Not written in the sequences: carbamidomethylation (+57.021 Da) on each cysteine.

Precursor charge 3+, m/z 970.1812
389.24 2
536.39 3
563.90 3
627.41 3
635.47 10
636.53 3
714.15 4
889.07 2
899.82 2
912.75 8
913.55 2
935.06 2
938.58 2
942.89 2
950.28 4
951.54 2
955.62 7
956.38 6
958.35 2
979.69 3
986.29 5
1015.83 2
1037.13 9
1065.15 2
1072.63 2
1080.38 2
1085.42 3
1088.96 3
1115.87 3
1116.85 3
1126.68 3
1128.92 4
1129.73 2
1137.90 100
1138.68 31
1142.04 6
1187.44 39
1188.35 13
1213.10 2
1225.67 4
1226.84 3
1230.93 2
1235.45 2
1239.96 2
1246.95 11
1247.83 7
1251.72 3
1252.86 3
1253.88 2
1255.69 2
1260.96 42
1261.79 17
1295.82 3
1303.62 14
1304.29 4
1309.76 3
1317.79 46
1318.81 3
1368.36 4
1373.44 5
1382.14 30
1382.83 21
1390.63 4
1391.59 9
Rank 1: TGLQARPAALFVQEANRFTSDVFLEK (prob. 0.99)
Monoisotopic mass: 2907.5243 Da
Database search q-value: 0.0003
Neutral mass: 2907.522 Da
Stretches of unproven order: T1-R6, P7-L10, Q13-R17, T19-D21, L24-E25
Fragment matches:
- 389.24: y3
- 536.39: y4
- 627.41: b6
- 635.47: y5
- 636.53: y5 iso1
- 912.75: b17^2
- 938.58: y8
- 979.69: b10
- 1085.42: y9
- 1126.68: b11
- 1137.90: b21^2
- 1187.44: b22^2
- 1225.67: b12
- 1226.84: b12 iso1
- 1260.96: b23^2
- 1382.14: b25^2

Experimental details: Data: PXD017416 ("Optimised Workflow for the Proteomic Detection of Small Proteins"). The sample is from Bacillus subtilis subsp. subtilis str. 168. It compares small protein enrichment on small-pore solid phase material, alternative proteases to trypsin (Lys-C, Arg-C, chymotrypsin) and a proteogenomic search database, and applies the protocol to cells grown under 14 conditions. The enzyme used for digestion was trypsin. Acquired with CID fragmentation. Fragments were measured at unit resolution, so match them within 0.5 m/z.